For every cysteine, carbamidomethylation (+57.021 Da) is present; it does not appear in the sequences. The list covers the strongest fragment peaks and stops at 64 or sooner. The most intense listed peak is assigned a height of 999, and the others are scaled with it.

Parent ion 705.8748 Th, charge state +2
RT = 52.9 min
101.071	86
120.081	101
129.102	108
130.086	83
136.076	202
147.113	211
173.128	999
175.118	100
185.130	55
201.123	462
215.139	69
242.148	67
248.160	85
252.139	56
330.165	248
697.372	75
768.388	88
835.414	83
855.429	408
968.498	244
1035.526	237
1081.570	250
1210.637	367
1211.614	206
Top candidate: TVELLSGVVDQTK plus a sodium ion in place of a proton (+21.982 Da), site not determined
Confidence: 0.90
From protein: Electrogenic aspartate/glutamate antiporter SLC25A13, mitochondrial (SLC25A13, Q9UJS0)
Fragment ions: 101.071 is imm Q, 129.102 is y_1-H2O, 130.086 is y_1-NH3, 147.113 is y_1, 173.128 is a_2, 201.123 is b_2, 248.160 is y_2, 330.165 is b_3, 697.372 is precursor-NH3 2+, 768.388 is y_7, 855.429 is y_8, 968.498 is y_9, 1035.526 is b_10, 1081.570 is y_10, 1210.637 is y_11

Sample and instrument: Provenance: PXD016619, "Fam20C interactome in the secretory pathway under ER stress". This sample is of Homo sapiens origin. Experimental condition: strain: HepG2; material: cells; genotype: FLAG-tagged Fam20C overexpression; extract: anti-FLAG immunoprecipitation, in-gel digest. Proteolytic enzyme: trypsin. Instrument and fragmentation method: Q Exactive, HCD.